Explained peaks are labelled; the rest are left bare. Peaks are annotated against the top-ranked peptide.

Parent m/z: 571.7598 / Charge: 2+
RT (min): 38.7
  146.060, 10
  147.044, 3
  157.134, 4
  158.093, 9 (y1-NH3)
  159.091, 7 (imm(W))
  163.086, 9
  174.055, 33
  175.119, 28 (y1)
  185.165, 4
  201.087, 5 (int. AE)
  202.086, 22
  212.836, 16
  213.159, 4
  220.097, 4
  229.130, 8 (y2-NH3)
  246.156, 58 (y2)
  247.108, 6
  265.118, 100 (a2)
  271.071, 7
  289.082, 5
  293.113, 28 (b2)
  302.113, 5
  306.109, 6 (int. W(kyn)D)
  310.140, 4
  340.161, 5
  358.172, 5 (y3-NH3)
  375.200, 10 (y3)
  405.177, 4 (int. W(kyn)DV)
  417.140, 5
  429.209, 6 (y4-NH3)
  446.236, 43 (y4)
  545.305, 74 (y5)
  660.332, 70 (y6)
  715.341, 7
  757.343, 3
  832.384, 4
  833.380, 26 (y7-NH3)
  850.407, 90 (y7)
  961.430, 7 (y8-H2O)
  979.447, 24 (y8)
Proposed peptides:
1. YEW(kyn)DVAEAR	90%
Elemental formula: C50H71N13O18 | Theoretical neutral mass: 1141.5040 Da | Matched intensity: 79% | Backbone bonds with an ion: 8 of 8

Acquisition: This sample is of Homo sapiens origin. Experimental condition: strain: A549; material: cells; extract: streptavidin pull-down of biotinylated proteins. Proteins were digested with trypsin. The fragmentation method was HCD, and the measurements were made on Q Exactive HF.